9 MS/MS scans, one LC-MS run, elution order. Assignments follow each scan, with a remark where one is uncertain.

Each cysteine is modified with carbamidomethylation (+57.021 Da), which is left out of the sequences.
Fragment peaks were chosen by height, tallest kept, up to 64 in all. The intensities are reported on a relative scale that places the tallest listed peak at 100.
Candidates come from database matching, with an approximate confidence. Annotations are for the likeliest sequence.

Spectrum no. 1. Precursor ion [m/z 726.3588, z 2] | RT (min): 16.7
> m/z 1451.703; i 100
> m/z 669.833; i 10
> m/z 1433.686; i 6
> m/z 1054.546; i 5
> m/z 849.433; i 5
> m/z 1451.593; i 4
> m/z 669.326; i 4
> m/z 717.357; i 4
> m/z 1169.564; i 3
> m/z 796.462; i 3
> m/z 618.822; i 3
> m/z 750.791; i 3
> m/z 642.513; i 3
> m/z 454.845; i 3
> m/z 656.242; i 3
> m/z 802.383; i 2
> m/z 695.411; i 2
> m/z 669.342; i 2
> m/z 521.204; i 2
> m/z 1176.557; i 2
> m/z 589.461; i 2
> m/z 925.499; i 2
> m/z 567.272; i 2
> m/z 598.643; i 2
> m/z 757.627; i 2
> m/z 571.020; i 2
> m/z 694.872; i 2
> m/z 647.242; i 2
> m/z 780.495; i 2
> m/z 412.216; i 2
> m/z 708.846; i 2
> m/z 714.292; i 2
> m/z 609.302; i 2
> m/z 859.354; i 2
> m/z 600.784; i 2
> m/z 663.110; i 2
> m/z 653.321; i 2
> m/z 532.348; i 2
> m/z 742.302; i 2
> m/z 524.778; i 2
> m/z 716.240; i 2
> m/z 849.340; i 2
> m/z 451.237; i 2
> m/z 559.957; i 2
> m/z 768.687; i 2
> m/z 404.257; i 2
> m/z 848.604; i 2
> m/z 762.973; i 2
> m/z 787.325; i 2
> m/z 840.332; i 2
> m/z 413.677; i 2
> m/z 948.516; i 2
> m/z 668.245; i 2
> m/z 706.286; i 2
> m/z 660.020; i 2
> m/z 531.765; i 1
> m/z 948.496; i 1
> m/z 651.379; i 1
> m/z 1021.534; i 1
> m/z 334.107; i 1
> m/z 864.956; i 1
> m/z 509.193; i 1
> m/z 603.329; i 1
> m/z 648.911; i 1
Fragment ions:
y3	404.257
y4	532.348
y5	695.411
y6	796.462
y7	925.499
y8	1054.546
y9	1169.564
y11(2+)	669.326
b7	656.242
b11	1176.557
b6-H2O	509.193
precursor-H2O(2+)	717.357
precursor	1451.703
Proposed peptide: GGPADEQ[Deamidated]TYKKEK [fairly confident]
Mods: deamidation on Q7
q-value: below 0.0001
Neutral mass: 1450.703 Da
Residues the ladder does not order: P3-A4, E12-K13

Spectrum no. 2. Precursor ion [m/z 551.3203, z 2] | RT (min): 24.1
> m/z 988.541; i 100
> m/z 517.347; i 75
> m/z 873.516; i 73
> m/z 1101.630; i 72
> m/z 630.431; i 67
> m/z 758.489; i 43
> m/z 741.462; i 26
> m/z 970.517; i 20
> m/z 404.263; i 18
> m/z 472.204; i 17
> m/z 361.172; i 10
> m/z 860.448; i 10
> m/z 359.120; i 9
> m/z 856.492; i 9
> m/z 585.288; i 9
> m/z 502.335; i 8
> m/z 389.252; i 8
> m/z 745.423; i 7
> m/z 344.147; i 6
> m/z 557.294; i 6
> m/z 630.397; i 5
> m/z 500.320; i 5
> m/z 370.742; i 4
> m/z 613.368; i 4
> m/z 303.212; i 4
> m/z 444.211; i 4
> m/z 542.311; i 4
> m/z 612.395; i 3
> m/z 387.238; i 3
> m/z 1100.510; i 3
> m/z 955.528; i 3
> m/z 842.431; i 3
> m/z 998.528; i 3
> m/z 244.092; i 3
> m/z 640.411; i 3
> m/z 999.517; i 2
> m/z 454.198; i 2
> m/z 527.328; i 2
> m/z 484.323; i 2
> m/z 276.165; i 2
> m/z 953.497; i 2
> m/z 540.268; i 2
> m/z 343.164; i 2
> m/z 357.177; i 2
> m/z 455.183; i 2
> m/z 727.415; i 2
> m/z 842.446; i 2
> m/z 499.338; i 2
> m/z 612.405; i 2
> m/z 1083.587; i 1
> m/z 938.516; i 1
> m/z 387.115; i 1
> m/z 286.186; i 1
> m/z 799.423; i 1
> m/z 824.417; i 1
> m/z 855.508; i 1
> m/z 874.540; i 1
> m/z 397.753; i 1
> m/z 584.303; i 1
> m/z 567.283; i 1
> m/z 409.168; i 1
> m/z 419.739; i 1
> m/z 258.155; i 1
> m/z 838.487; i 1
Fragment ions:
y2	303.212
y3	404.263
y4	517.347
y5	630.431
y6	758.489
y7	873.516
y8	988.541
b3	344.147
b4	472.204
b5	585.288
b7	799.423
b8	955.528
y2-NH3	286.186
y3-NH3	387.238
y4-H2O	499.338
y4-NH3	500.320
y6-NH3	741.462
y6-H2O(2+)	370.742
y7-H2O	855.508
y7-NH3	856.492
b4-H2O	454.198
b4-NH3	455.183
b5-H2O	567.283
a4	444.211
a5	557.294
precursor-H2O(2+)	542.311
precursor	1101.630
internal-N[Deamidated]Q	244.092
internal-TR	258.155
internal-N[Deamidated]QI	357.177
internal-DN[Deamidated]Q	359.120
internal-IITR	484.323
Proposed peptide: IDN[Deamidated]QIITRK [confident]
Mods: deamidation on N3
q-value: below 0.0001
Neutral mass: 1100.626 Da
Residues the ladder does not order: none

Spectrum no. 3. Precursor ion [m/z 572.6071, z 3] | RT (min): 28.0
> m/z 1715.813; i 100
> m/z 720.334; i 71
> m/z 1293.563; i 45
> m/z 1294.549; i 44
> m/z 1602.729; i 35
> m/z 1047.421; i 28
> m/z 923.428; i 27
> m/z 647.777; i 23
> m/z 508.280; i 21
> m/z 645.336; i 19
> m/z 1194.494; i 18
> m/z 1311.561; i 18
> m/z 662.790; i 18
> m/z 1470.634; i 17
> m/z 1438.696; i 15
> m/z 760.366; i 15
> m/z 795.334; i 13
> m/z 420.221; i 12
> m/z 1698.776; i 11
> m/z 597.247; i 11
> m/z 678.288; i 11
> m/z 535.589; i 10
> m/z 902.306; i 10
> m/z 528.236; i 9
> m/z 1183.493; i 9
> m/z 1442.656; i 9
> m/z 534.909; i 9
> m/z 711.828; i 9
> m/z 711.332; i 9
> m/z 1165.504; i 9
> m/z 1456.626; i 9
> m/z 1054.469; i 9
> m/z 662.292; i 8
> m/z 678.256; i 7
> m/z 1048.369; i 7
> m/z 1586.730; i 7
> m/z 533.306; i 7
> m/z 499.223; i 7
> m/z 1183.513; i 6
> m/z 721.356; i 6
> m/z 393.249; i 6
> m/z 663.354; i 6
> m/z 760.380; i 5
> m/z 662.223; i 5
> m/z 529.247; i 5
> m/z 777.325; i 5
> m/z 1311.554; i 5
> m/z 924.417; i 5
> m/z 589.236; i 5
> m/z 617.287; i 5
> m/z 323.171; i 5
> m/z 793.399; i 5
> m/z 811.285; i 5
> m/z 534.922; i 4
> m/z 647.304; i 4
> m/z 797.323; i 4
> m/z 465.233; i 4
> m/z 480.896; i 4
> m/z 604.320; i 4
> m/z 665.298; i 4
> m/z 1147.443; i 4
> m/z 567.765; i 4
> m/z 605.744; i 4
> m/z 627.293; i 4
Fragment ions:
y3	393.249
y4	508.280
y5	645.336
y5(2+)	323.171
y6	760.366
y7	923.428
y8	1054.469
y9	1183.513
y10	1311.561
y11(2+)	720.334
y12	1602.729
b4	533.306
b6	793.399
b10(2+)	662.292
b11	1470.634
y9-H2O	1165.504
y10-H2O	1293.563
y10-NH3	1294.549
y10-NH3(2+)	647.777
y11-H2O(2+)	711.332
y11-NH3(2+)	711.828
precursor	1715.813
Proposed peptide: LYKQEMYDHN[Deamidated]FVK [confident]
Mods: deamidation on N10
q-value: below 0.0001
Organism: Chryseobacterium nematophagum
Neutral mass: 1714.799 Da
Residues the ladder does not order: V12-K13

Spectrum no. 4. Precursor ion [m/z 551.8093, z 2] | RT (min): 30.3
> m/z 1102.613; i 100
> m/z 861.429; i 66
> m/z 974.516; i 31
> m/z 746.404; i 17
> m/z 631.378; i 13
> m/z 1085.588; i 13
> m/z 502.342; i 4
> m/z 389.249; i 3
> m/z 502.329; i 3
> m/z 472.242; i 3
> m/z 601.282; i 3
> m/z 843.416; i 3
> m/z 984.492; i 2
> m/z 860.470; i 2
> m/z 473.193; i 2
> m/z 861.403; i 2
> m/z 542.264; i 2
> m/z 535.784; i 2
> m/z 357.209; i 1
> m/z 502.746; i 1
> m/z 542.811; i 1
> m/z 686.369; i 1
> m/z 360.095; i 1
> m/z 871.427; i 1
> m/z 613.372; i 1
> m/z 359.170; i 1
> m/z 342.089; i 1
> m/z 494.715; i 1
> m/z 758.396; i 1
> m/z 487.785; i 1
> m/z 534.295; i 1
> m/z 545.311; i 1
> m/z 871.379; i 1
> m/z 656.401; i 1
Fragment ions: no assignments
Proposed peptide: not identified
Neutral mass: 1101.604 Da

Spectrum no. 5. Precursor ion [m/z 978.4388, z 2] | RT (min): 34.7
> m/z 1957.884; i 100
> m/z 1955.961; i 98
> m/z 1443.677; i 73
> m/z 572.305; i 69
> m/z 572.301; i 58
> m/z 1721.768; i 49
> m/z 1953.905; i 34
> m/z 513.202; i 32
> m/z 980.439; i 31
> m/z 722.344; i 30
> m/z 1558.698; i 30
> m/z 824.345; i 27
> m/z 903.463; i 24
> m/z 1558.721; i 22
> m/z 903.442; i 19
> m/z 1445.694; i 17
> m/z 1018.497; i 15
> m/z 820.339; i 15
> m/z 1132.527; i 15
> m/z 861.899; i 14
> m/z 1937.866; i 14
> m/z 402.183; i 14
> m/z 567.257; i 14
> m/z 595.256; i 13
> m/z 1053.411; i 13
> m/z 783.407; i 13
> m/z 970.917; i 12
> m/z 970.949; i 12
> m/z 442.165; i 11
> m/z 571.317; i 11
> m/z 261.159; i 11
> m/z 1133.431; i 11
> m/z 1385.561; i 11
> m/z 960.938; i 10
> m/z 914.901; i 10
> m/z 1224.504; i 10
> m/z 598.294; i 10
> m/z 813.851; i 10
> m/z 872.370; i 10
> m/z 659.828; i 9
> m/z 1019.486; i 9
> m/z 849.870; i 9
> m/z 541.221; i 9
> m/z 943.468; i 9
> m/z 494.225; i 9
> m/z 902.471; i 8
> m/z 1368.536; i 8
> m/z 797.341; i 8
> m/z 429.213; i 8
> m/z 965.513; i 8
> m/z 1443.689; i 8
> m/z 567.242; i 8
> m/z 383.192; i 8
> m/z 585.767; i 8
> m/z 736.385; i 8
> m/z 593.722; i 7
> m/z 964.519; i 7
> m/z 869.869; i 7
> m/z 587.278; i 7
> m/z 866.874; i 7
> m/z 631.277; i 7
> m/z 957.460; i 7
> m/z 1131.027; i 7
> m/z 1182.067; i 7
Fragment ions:
y6	572.305
y9	903.463
y10	1018.497
y11	1132.527
y14	1443.677
y14(2+)	722.344
y15	1558.698
y16	1721.768
b4	513.202
b7	824.345
b9	1053.411
b10-NH3	1133.431
internal-PAYP	429.213
internal-YYD	442.165
Proposed peptide: AYYDPDVNDPAYPGVN[Deamidated]GK [leaning]
Neutral mass: 1954.863 Da

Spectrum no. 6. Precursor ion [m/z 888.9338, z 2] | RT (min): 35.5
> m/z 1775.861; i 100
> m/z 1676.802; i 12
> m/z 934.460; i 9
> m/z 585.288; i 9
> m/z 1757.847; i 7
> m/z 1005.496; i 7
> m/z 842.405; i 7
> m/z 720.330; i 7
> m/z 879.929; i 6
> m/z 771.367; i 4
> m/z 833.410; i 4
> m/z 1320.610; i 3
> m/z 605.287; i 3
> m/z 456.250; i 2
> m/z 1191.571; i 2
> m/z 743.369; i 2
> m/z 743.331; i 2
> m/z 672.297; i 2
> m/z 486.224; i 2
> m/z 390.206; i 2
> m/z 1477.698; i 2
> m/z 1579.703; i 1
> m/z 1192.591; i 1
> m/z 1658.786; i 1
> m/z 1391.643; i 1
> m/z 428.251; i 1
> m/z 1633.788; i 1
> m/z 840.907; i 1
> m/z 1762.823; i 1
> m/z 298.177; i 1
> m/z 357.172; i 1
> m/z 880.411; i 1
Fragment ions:
y3	390.206
y6	720.330
y7	833.410
y8	934.460
y9	1005.496
y10	1191.571
y11	1320.610
y12	1391.643
y14	1579.703
y15	1676.802
b3	298.177
b5	456.250
b6	585.288
b7	771.367
b8	842.405
y15-H2O	1658.786
a5	428.251
a7	743.369
precursor-NH3(2+)	879.929
precursor	1775.861
internal-PTSAEW	672.297
Proposed peptide: VPTSAEWATLNTN[Deamidated]NTR with an M+1 precursor [tentative]; or VPTSAEWATLN[Deamidated]TNNTR with an M+1 precursor [doubtful]
Neutral mass: 1775.853 Da (M+1 peak)

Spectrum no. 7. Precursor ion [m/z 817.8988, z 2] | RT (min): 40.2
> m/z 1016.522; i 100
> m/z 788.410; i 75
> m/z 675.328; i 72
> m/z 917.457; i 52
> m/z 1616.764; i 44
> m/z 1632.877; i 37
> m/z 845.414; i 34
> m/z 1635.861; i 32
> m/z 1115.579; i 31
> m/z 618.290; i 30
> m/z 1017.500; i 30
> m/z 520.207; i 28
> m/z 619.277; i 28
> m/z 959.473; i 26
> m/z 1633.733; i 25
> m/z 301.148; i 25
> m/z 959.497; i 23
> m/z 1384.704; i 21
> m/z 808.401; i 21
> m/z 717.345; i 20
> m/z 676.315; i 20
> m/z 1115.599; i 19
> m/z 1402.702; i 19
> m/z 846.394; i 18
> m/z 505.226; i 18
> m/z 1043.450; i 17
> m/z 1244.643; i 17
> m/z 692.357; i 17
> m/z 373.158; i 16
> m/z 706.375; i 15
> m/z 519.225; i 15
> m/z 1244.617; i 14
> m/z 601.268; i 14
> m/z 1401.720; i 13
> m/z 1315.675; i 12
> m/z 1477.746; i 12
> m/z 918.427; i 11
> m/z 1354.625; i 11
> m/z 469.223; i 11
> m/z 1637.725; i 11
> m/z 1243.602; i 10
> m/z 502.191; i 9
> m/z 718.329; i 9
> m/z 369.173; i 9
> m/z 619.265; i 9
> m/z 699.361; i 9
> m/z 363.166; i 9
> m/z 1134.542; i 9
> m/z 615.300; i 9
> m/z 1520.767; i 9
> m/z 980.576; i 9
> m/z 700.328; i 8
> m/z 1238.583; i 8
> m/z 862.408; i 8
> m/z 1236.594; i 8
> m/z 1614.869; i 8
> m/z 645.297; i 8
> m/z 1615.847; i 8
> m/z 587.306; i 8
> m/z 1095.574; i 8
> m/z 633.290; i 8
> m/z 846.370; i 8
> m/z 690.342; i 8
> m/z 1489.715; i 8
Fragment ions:
y4	505.226
y6	675.328
y7	788.410
y8	917.457
y9	1016.522
y10	1115.599
y11	1244.643
y12	1315.675
y13	1402.702
b5	520.207
b6	619.277
b10	1017.500
b12	1244.617
y13-H2O	1384.704
b4-H2O	373.158
b5-H2O	502.191
b6-H2O	601.268
b7-H2O	700.328
Proposed peptide: MTSAQ[Deamidated]VVELGLNDEK [confident]
Mods: deamidation on Q5
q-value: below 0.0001
Organism: Chryseobacterium nematophagum
Neutral mass: 1633.783 Da
Residues the ladder does not order: M1-T2, D13-K15

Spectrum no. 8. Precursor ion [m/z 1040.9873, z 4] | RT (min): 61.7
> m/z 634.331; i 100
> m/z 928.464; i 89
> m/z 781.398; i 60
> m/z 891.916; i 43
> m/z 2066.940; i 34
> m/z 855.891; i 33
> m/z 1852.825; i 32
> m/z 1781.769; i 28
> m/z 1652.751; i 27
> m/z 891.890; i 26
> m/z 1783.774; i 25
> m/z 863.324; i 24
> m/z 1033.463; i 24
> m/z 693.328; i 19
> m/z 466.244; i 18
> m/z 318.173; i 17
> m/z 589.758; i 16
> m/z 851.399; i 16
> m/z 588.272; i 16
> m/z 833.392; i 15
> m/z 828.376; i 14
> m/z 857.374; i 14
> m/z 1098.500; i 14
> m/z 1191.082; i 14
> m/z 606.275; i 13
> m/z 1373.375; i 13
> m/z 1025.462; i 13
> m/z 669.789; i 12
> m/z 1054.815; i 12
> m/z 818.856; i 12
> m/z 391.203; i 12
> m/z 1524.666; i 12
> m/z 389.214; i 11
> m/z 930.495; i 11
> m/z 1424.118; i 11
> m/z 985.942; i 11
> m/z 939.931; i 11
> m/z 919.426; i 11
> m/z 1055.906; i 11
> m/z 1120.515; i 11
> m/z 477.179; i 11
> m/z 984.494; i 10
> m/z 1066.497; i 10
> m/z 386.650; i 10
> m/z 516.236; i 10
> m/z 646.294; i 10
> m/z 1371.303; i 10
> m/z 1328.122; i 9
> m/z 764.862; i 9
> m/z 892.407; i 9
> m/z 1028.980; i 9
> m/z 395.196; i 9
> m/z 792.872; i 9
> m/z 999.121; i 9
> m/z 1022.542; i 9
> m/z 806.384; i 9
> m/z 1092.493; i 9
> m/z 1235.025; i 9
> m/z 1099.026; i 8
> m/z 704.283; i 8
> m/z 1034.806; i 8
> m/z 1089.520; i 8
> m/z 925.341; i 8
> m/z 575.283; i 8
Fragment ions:
y3	395.196
y4	466.244
y6	634.331
y7	781.398
y7(2+)	391.203
y8	928.464
y19(2+)	1098.500
y24(2+)	1328.122
b7	693.328
b9	851.399
b18	1781.769
b19	1852.825
y18-H2O(2+)	1025.462
b6-H2O	588.272
b9-H2O	833.392
internal-TCTN	477.179
Proposed peptide: SNVGTFSTGLDDPTNFGAALQYTCTNN[Deamidated]GNTLFFPAAGYR [tentative]; or SNVGTFSTGLDDPTNFGAALQ[Deamidated]YTCTNNGNTLFFPAAGYR [doubtful]; or SNVGTFSTGLDDPTNFGAALQYTCTNNGN[Deamidated]TLFFPAAGYR [doubtful]; or SNVGTFSTGLDDPTNFGAALQYTCTNNGNTLFFPAAGYR with an M+1 precursor [doubtful]
Neutral mass: 4159.920 Da

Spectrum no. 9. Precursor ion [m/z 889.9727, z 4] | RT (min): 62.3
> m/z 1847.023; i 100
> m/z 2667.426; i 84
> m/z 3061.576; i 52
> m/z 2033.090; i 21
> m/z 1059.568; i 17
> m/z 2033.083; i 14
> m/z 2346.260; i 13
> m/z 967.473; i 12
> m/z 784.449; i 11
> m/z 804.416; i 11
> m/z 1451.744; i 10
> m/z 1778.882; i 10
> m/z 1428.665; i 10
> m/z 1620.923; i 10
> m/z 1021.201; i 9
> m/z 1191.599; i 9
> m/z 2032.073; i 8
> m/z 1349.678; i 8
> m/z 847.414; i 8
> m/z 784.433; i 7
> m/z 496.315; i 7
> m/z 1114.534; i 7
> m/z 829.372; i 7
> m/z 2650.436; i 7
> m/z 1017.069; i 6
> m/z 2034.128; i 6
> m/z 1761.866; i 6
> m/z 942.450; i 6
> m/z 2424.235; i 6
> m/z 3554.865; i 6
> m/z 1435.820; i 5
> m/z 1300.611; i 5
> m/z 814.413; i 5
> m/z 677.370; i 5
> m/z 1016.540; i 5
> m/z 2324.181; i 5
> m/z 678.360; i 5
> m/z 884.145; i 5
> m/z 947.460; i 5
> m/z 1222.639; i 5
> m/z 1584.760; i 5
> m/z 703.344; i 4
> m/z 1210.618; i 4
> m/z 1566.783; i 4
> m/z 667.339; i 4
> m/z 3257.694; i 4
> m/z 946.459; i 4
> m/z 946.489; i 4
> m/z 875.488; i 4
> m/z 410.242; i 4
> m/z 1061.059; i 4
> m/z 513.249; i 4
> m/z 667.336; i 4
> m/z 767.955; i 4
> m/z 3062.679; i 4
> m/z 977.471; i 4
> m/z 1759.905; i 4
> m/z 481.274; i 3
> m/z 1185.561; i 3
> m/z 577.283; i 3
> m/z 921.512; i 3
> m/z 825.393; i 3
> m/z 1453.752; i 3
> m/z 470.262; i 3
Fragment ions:
y6	784.449
y7	921.512
y14	1620.923
y15(2+)	875.488
y16	1847.023
y17	2033.090
y27	3061.576
y27(3+)	1021.201
y29	3257.694
b5	496.315
b23	2424.235
Proposed peptide: ISVPVPN[Deamidated]NTTSVNLSWPESVTSLIVHPHVYLR [doubtful]; or ISVPVPNNTTSVN[Deamidated]LSWPESVTSLIVHPHVYLR [doubtful]; or ISVPVPNN[Deamidated]TTSVNLSWPESVTSLIVHPHVYLR [doubtful]
The peaks do not settle the modification site.
Neutral mass: 3555.862 Da

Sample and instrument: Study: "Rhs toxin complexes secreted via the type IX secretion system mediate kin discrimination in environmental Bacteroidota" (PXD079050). Biological source: Chryseobacterium nematophagum. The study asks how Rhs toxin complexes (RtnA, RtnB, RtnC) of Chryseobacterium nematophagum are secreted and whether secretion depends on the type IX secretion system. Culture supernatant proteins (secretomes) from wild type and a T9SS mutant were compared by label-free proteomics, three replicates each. The sample: material: culture supernatant (secreted proteins); genotype: wild type; time: overnight culture; extract: TCA precipitation. Protease for the digest: trypsin. MS/MS acquired on timsTOF HT.